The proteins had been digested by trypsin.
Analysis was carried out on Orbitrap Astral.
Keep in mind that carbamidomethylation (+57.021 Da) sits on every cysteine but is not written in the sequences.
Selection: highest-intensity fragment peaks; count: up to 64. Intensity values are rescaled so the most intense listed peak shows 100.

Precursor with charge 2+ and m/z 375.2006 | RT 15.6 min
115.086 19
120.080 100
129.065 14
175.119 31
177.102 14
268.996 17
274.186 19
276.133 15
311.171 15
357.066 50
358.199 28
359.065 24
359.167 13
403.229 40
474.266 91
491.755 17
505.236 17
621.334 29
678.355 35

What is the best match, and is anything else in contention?
AGFAEVR 0.85; else AGFVAER 0.05; else AGFLGER 0.05

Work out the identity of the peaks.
[(175.119, "y1"), (274.186, "y2"), (403.229, "y3"), (474.266, "y4"), (621.334, "y5"), (311.171, "y5++"), (678.355, "y6"), (129.065, "b2"), (276.133, "b3"), (120.080, "immonium F")]

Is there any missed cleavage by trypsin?
Zero missed sites.

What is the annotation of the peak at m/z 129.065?
Ion b2 is the peak at m/z 129.065: the first 2 residues (AG), charge 1+.

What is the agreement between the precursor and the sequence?
The calculated m/z equals 375.2007; accordingly, the error equals -0.2 ppm.